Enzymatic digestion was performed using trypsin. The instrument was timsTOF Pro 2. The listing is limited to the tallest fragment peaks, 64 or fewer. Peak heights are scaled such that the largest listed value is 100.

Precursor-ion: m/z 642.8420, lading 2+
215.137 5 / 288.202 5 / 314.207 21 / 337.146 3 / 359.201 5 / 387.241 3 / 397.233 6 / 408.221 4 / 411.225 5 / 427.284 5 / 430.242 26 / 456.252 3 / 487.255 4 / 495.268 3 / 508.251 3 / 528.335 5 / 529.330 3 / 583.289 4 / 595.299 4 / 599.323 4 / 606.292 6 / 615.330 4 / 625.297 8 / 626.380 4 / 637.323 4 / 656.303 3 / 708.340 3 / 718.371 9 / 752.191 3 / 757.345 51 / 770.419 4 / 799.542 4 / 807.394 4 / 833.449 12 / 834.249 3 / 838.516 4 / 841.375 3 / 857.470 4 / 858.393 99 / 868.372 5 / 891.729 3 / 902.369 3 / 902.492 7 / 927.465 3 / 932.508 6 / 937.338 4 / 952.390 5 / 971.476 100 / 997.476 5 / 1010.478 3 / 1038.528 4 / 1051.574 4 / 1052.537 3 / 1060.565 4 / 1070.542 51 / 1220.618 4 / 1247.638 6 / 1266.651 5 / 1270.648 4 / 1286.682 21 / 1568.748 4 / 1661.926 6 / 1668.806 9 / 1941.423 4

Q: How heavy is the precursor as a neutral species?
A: 1283.669 Da; that is (m/z − 1.00728) times 2.

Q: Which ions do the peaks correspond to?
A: 215.137 b2, 314.207 b3, 359.201 y3, 427.284 b4, 430.242 y4, 528.335 b5, 625.297 y6-NH3, 757.345 y7, 841.375 y8-NH3, 858.393 y8, 971.476 y9, 1052.537 y10-H2O, 1070.542 y10

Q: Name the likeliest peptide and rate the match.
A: TLVLTDPDAPSR
Probability: 99%

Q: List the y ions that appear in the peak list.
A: y3, y4, y7, y8, y9 and y10.

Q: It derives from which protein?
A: Phosphatidylethanolamine-binding protein 1 (PEBP1, P30086), residues 65 to 76.

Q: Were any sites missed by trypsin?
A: None were missed.